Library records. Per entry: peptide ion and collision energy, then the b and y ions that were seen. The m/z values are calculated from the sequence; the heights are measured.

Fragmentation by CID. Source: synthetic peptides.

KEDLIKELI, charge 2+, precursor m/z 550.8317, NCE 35
243.63(7) b4++;
245.19(19) y2;
258.14(18) b2;
300.17(1) b5++;
308.21(1) y5++;
364.22(2) b6++;
373.17(21) b3;
374.23(8) y3;
422.26(2) y7++;
428.74(19) b7++;
485.28(83) b8++;
486.26(60) b4;
502.32(51) y4;
599.34(100) b5;
615.41(22) y5;
727.43(39) b6;
728.49(42) y6;
843.52(35) y7;
856.48(35) b7;
969.56(18) b8;
972.56(48) y8

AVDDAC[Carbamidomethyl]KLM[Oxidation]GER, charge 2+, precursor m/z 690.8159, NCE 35
286.14(5) b3;
304.16(2) y2;
361.18(23) y3;
375.20(2) y6++;
401.17(10) b4;
437.21(1) b8++;
455.22(8) y7++;
472.20(9) b5;
490.74(47) y8++;
508.22(31) y4;
510.73(1) b9++;
539.24(7) b10++;
548.25(81) y9++;
603.76(2) b11++;
605.76(100) y10++;
621.30(48) y5;
632.23(15) b6;
655.30(16) y11++;
749.40(32) y6;
760.33(9) b7;
873.41(25) b8;
909.43(45) y7;
980.47(26) y8;
1020.45(10) b9;
1077.47(3) b10;
1095.49(9) y9;
1206.51(10) b11;
1210.52(19) y10

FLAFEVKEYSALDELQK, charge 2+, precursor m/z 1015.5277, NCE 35
332.20(7) b3;
388.26(10) y3;
452.24(2) y8++;
479.27(2) b4;
517.30(34) y4;
564.29(2) b9++;
598.30(3) y10++;
608.31(13) b5;
632.33(27) y5;
643.33(2) b11++;
662.34(11) y11++;
699.87(2) b12++;
707.38(17) b6;
711.88(5) y12++;
745.41(24) y6;
757.38(6) b13++;
776.40(6) y13++;
816.45(31) y7;
821.90(5) b14++;
835.47(9) b7;
849.93(27) y14++;
878.45(5) b15++;
885.45(38) y15++;
903.48(66) y8;
941.99(7) y16++;
942.47(9) b16++;
964.51(35) b8;
1066.54(64) y9;
1127.58(32) b9;
1195.58(92) y10;
1214.61(12) b10;
1285.65(13) b11;
1323.68(100) y11;
1398.73(21) b12;
1422.75(55) y12;
1513.76(34) b13;
1551.79(14) y13;
1642.80(12) b14;
1698.86(4) y14;
1755.88(12) b15;
1769.90(4) y15;
1882.98(1) y16;
1883.94(5) b16

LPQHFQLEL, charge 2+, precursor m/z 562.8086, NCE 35
211.14(1) b2;
261.14(3) y2;
339.20(1) b3;
374.23(5) y3;
376.20(3) b6++;
432.74(7) b7++;
457.74(1) y7++;
476.26(3) b4;
497.26(100) b8++;
502.29(3) y4;
506.27(10) y8++;
623.33(5) b5;
649.36(2) y5;
751.39(15) b6;
786.41(1) y6;
864.47(23) b7;
914.47(1) y7;
993.52(8) b8;
1011.53(1) y8

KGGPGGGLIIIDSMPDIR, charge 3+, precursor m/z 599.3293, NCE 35
175.12(1) y1;
186.12(1) b2;
199.11(1) b5++;
202.12(1) y3++;
243.15(1) b3;
250.65(2) y4++;
256.13(1) b7++;
288.20(15) y2;
316.17(2) y5++;
340.20(1) b4;
359.68(2) y6++;
369.22(3) b9++;
397.22(1) b5;
403.23(3) y3;
417.19(2) y7++;
425.76(18) b10++;
454.24(1) b6;
473.74(11) y8++;
482.30(19) b11++;
500.28(100) y4;
511.26(1) b7;
530.28(7) y9++;
539.82(19) b12++;
583.33(38) b13++;
586.82(4) y10++;
624.35(5) b8;
631.32(17) y5;
643.36(2) y11++;
648.85(50) b14++;
697.38(3) b15++;
700.38(2) y13++;
718.36(19) y6;
728.90(3) y14++;
737.43(16) b9;
754.89(19) b16++;
777.42(7) y15++;
811.43(10) b17++;
833.38(31) y7;
834.44(20) y17++;
850.51(23) b10;
946.47(7) y8;
963.60(2) b11;
1059.55(1) y9;
1078.63(1) b12;
1165.66(1) b13;
1172.63(1) y10;
1296.70(1) b14;
1393.75(1) b15;
1456.78(1) y14

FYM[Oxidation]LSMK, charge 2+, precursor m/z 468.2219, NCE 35
147.11(2) y1;
278.15(4) y2;
311.14(22) b2;
313.16(1) y5++;
365.19(12) y3;
394.69(5) y6++;
458.17(11) b3;
478.27(18) y4;
571.26(3) b4;
625.30(100) y5;
658.29(5) b5;
788.37(22) y6;
789.33(7) b6

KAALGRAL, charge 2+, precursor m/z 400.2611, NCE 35
132.10(1) y1;
200.14(7) b2;
203.14(1) y2;
265.18(1) y5++;
271.18(3) b3;
299.20(2) b6++;
300.70(1) y6++;
334.71(2) b7++;
336.21(1) y7++;
359.24(1) y3;
384.26(8) b4;
416.26(29) y4;
441.28(1) b5;
529.35(19) y5;
597.38(1) b6;
600.38(72) y6;
668.42(1) b7;
671.42(100) y7

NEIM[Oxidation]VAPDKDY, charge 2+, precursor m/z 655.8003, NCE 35
244.09(9) b2;
297.11(6) y2;
319.15(1) y5++;
357.18(15) b3;
404.20(1) y7++;
425.20(6) y3;
477.72(2) y8++;
504.21(14) b4;
534.26(10) y9++;
540.23(4) y4;
565.26(36) b10++;
598.78(1) y10++;
603.28(21) b5;
637.28(100) y5;
674.32(34) b6;
708.32(43) y6;
771.37(1) b7;
807.39(17) y7;
886.40(7) b8;
954.42(26) y8;
1014.49(6) b9;
1067.51(17) y9;
1129.52(11) b10;
1196.55(1) y10

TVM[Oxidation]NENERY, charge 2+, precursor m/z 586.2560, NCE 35
182.08(3) y1;
201.12(8) b2;
291.14(1) y4++;
338.18(13) y2;
348.16(5) b3;
462.20(2) b4;
467.22(7) y3;
486.20(100) y7++;
495.72(37) b8++;
535.73(7) y8++;
581.27(11) y4;
591.24(1) b5;
705.29(2) b6;
710.31(8) y5;
824.35(28) y6;
834.33(3) b7;
971.39(50) y7;
990.43(3) b8;
1070.46(1) y8

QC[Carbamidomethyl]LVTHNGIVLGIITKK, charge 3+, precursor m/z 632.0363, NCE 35
188.63(1) y3++;
245.17(3) y4++;
275.21(7) y2;
289.10(8) b2;
330.23(8) y6++;
370.18(4) b6++;
376.26(13) y3;
402.18(8) b3;
427.20(5) b7++;
436.30(27) y8++;
489.34(41) y4;
492.84(20) y9++;
501.25(29) b4;
512.26(7) b9++;
521.36(6) y10++;
561.79(17) b10++;
602.30(31) b5;
602.42(31) y5;
618.33(34) b11++;
646.84(12) b12++;
646.91(12) y12++;
659.45(77) y6;
697.43(100) y13++;
703.38(13) b13++;
739.36(8) b6;
746.96(59) y14++;
772.53(52) y7;
803.51(80) y15++;
810.45(10) b15++;
853.40(21) b7;
871.60(47) y8;
874.50(29) b16++;
883.52(13) y16++;
910.42(9) b8;
984.68(3) y9;
1023.50(3) b9;
1041.70(6) y10;
1122.57(3) b10;
1518.85(1) b14

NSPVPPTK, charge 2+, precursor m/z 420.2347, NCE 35
147.11(1) y1;
202.08(36) b2;
248.16(1) y2;
271.17(1) y5++;
299.14(13) b3;
319.70(68) y6++;
345.21(1) y3;
363.21(6) y7++;
398.20(15) b4;
442.27(17) y4;
495.26(1) b5;
541.33(3) y5;
592.31(1) b6;
638.39(100) y6;
693.36(1) b7;
725.42(1) y7

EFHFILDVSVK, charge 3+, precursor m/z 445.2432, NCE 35
147.11(5) y1;
167.11(1) y3++;
207.59(1) b3++;
216.64(3) y4++;
246.18(5) y2;
274.16(6) y5++;
277.12(1) b2;
281.13(1) b4++;
330.70(19) y6++;
333.21(28) y3;
337.67(1) b5++;
387.24(1) y7++;
394.21(2) b6++;
414.18(1) b3;
432.28(26) y4;
451.72(1) b7++;
460.78(1) y8++;
501.26(1) b8++;
529.31(3) y9++;
544.77(1) b9++;
547.31(100) y5;
561.25(1) b4;
594.31(1) b10++;
602.84(1) y10++;
660.39(25) y6;
674.33(1) b5;
773.48(1) y7;
787.41(1) b6;
902.44(1) b7